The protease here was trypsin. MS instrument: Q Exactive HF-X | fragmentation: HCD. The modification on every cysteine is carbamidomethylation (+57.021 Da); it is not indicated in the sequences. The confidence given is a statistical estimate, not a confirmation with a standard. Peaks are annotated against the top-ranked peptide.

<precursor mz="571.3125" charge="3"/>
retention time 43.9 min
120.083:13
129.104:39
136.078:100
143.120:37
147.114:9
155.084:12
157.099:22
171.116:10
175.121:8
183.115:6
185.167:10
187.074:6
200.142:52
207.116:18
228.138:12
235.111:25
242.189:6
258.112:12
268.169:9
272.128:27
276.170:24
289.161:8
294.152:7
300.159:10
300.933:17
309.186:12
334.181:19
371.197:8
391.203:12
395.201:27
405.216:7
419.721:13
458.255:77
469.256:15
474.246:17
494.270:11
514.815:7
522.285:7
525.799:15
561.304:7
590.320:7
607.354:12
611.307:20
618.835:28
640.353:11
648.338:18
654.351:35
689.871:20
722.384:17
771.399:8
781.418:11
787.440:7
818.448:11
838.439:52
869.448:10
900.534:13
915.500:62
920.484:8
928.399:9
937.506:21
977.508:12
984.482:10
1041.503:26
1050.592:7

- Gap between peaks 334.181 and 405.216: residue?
  The observed gap, 71.035, agrees with the residue mass of alanine (A), 71.037.

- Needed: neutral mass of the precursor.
  1710.916 Da; that is (m/z − 1.00728) times 3.

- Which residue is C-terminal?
  Arginine, i.e. R.

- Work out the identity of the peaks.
  y1 +R 175.121
y2 +N 289.161
y4 +GQ 474.246
y5 +H 611.307
y7 +GL 781.418
y8 +G 838.439
y8++ 419.721
y9 +V 937.506
y9++ 469.256
y10 +L 1050.592
y10++ 525.799
y11++ +E 590.320
y12++ +G 618.835
y13++ +A 654.351
y14++ +A 689.871
y15++ +Y 771.399
b2 +GL 171.116
b3 +Y 334.181
b4 +A 405.216
b14++ 648.338
y9-NH3 920.484
a2 143.120
VG-CO internal 129.104
VG internal 157.099
GE internal 187.074
YA-CO internal 207.116
GGL internal 228.138
YA internal 235.111
AGE internal 258.112
GEL internal 300.159
AGEL internal 371.197
Y immonium 136.078

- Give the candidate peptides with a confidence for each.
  {"GLYAAGELVGGLHGQNR": "90%"}

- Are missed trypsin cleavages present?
  The peptide contains none.

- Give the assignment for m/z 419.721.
  What appears at m/z 419.721 is y8++, namely the last 8 residues (GGLHGQNR), charge 2+.

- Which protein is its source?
  Flavocytochrome c (CKN69_03050, A0A5F0MG62, Carnobacterium divergens), residues 464 to 480 (shared; other genes: 1).

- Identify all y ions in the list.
  y1, y2, y4, y5, y7, y8, y9, y10, y11, y12, y13, y14 and y15.